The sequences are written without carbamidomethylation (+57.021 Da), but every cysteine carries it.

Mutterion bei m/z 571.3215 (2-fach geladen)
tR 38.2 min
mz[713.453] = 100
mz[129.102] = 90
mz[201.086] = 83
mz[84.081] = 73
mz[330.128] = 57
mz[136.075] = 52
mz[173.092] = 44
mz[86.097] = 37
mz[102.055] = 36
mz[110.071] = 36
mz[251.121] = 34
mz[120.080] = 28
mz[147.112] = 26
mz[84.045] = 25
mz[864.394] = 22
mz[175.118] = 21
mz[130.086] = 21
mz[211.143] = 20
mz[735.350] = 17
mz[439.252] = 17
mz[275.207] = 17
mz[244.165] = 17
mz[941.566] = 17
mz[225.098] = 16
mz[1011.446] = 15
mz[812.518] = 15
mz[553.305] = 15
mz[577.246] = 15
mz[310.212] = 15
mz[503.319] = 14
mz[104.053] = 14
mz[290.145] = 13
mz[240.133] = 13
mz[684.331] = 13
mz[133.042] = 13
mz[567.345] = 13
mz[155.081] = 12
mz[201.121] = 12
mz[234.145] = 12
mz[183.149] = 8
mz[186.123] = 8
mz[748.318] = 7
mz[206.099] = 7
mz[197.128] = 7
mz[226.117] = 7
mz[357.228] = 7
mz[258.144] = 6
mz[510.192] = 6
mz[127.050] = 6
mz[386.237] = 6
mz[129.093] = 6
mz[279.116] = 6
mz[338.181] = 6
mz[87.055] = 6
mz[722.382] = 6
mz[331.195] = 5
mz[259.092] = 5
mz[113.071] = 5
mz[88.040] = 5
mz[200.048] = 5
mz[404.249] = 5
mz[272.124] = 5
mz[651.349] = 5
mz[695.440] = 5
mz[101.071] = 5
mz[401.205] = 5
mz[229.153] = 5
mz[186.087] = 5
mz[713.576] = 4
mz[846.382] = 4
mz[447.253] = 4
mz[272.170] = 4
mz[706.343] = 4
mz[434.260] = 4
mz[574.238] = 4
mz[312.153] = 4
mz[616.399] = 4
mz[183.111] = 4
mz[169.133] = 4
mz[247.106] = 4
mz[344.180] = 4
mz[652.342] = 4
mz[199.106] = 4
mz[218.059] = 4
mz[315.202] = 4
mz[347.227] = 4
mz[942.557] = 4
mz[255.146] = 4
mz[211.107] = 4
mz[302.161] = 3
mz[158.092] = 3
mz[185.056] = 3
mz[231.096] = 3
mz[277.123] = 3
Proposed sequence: AEEVPLVEKK
Posterior probability: 90%
Not ruled out: none
Modified residues: none
Formula: C51H88N12O17
Monoisotopic mass: 1140.6390 Da
Mass error: -9.3 ppm
Intensity explained: 53%
Residues the ladder does not order: A1-E2
Peak identities: {"y1": 147.11, "y2": 275.21, "y3": 404.25, "y4": 503.32, "y5": 616.40, "y6": 713.45, "y6++": 357.23, "y7": 812.52, "y8": 941.57, "b2": 201.09, "b3": 330.13, "y1-H2O": 129.10, "y1-NH3": 130.09, "y3-H2O": 386.24, "y6-H2O": 695.44, "a2": 173.09, "int VPL": 310.21, "int EVPL": 439.25, "int PLVEK": 567.35, "imm(E-H2O)": 84.05, "imm(K-NH3)": 84.08, "imm(L/I)": 86.10, "imm(E)": 102.06}

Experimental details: The analysed material came from Mytilus edulis. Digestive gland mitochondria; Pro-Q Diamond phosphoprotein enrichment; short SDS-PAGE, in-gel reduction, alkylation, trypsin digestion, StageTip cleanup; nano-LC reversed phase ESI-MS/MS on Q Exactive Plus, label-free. Recorded for this sample: material: digestive gland mitochondria; extract: phosphoprotein enrichment; treatment: hypoxia-reoxygenation (10 min anoxia, 15 min reoxygenation). The proteins underwent trypsin digestion.